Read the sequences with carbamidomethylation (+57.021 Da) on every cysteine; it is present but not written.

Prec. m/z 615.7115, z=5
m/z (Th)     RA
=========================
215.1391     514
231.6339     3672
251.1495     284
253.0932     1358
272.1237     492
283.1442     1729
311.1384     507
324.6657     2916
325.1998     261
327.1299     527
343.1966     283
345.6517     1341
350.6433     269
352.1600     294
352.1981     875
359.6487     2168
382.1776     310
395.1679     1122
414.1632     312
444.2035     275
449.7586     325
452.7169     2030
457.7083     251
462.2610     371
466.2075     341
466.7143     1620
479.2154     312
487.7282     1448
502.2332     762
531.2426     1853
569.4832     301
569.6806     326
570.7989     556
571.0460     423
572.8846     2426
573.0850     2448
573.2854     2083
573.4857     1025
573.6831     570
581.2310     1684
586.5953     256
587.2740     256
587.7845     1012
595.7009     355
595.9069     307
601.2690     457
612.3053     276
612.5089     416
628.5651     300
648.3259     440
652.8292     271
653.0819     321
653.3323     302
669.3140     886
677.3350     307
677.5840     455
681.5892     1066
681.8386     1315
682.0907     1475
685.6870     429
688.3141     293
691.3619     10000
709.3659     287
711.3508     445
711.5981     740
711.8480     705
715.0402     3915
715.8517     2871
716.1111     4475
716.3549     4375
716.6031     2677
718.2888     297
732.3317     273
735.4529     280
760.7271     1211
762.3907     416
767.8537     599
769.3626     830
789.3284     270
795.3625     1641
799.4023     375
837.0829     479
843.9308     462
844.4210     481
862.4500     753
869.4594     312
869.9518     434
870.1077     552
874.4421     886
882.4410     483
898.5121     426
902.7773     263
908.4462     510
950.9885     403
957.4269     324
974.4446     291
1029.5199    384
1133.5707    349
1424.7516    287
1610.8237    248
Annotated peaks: 462.2610 (y3 +MRR); 231.6339 (y3++); 648.3259 (y5 +AD); 324.6657 (y5++); 382.1776 (y6++ +D); 974.4446 (y8 +PN); 487.7282 (y8++); 531.2426 (y9++ +S); 587.7845 (y10++ +I); 669.3140 (y11++ +Y); 874.4421 (y15++); 691.3619 (y18+++ +PAR); 715.0402 (y19+++ +A); 760.7271 (y20+++ +H); 837.0829 (y22+++ +ND); 870.1077 (y23+++ +V); 908.4462 (y24+++ +D); 572.8846 (y25^5 +H); 215.1391 (b2 +TL); 352.1981 (b3 +H); 795.3625 (b7); 466.7143 (b8++ +H); 502.2332 (b9++ +A); 869.4594 (b16++); 950.9885 (b17++ +Y); 957.4269 (y8-NH3); 479.2154 (y8-NH3++); 457.7083 (b8-H2O++); 612.3053 (parent-NH3^5); 251.1495 (LH internal); 253.0932 (HD internal); 325.1998 (PAR internal); 327.1299 (PND internal); 352.1600 (HDV internal); 414.1632 (SPND internal); 466.2075 (HDVN internal); 573.0850 (y25^5 iso1); 573.2854 (y25^5 iso2); 573.4857 (y25^5 iso3); 612.5089 (parent-NH3^5 iso1)
Best match: TLHDVNDHAPARPLSLYISPNDADMRR (confidence 99%)
Modifications: none
Calculated monoisotopic mass: 3073.5152 Da
Mass error: +1.9 ppm
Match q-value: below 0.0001
Species: Caulobacter vibrioides
Residues the ladder does not order: T1-L2, N6-D7, P10-R12, P13-L16, P20-N21, A23-D24, M25-R27

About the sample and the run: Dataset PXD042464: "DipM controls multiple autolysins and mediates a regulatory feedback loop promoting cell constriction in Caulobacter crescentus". This one is from Caulobacter vibrioides. The peptides result from digestion with trypsin. Precursors were fragmented using HCD; instrument: Q Exactive Plus.